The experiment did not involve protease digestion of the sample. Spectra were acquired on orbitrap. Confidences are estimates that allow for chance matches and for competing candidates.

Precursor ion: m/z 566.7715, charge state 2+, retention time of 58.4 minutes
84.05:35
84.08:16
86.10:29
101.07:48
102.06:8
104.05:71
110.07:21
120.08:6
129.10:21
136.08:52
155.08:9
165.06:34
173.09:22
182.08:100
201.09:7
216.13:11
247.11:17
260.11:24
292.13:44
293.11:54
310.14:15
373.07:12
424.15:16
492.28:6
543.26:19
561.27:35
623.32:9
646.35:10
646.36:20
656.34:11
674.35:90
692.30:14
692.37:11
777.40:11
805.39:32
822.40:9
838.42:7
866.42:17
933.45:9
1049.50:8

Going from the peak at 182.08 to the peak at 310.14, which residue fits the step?
Between the peaks lies a gap of 128.06, matching glutamine (Q), for which the residue mass is 128.06.

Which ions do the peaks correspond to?
182.08 y1 +Y
310.14 y2 +Q
201.09 b2 +EA
692.37 b6
292.13 y2-H2O
293.11 y2-NH3
424.15 y3-NH3
561.27 b5-H2O
674.35 b6-H2O
805.39 b7-H2O
933.45 b8-H2O
102.06 a1
173.09 a2
216.13 SK internal
260.11 MQ internal
492.28 SKYI internal
84.05 imm E-H2O
84.08 imm K-NH3
86.10 imm L/I
101.07 imm Q
104.05 imm M
136.08 imm Y

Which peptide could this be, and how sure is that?
EASKYIMQY
Conf.: 0.99
Could also be: none found

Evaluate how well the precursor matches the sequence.
Expected m/z 566.7708; deviation +1.2 ppm.

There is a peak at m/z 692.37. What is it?
The m/z 692.37 peak is b6, meaning the first 6 residues (EASKYI), charge 1+.

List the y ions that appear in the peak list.
y1 and y2.

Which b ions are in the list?
b2 and b6.